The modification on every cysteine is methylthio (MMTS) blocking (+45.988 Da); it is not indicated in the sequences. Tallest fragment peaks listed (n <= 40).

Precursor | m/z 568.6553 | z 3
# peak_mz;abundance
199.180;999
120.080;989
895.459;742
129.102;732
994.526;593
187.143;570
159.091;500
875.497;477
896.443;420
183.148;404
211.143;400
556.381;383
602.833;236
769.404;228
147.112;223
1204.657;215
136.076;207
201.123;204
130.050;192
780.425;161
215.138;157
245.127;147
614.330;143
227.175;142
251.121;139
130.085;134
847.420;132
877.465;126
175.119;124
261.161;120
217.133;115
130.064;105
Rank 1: IIWSPIVDSLYNKR [highly likely]
Molecular formula: C80H126N20O21
Calculated mass: 1702.9406 Da
Share of listed intensity explained: 39%
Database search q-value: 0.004
Protein's organism: Saccharomyces cerevisiae
Precursor neutral mass: 1702.944 Da
Stretches of unproven order: W3-S4, P5-I6, S9-K13
Assigned peaks: 175.119: y_1 +R, 780.425: y_6, 895.459: y_7 +D, 994.526: y_8 +V, 1204.657: y_10 +PI, 602.833: y_10^2+, 227.175: b_2 +II, 877.465: y_7-H2O, 199.180: a_2, 136.076: imm(Y), 159.091: imm(W)

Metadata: The specimen is from Saccharomyces cerevisiae. Proteolysis: trypsin. Note that the instrument was Q Exactive.